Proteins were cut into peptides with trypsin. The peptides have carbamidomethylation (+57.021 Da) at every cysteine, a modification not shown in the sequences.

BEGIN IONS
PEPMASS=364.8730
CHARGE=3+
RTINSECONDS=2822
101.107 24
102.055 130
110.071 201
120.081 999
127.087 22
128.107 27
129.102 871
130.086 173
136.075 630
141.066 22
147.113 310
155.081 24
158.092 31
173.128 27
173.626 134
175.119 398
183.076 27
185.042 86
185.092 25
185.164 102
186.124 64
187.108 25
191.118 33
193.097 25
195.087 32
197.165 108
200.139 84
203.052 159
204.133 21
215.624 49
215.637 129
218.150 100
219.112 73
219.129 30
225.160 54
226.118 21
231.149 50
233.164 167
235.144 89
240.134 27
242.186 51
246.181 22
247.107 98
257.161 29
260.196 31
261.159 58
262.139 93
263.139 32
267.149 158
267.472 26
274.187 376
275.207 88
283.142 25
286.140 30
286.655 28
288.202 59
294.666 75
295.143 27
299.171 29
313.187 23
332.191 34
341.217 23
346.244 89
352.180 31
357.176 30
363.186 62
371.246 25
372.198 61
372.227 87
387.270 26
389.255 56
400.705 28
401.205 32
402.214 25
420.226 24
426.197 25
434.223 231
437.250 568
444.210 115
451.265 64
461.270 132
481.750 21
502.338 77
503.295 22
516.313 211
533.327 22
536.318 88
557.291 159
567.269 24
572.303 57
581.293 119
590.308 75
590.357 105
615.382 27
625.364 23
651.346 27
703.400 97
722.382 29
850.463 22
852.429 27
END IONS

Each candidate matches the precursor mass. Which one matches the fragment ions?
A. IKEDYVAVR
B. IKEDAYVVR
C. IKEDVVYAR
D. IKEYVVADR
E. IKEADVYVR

Option E, IKEADVYVR.

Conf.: 98%
Marked peaks:
ion	m/z
imm(Y)	136.075
y3	437.250
y1	175.119
y2	274.187
b5	557.291
imm(E)	102.055
internal KEAD	444.210
y4	536.318
b2-NH3	225.160
b2	242.186
b7-H2O^2	401.205
y1-NH3	158.092
y3^2	219.129
internal ADV	286.140
y6	722.382
y2-NH3	257.161
y5	651.346
imm(K)	101.107
y3-NH3	420.226
y8-NH3^2	481.750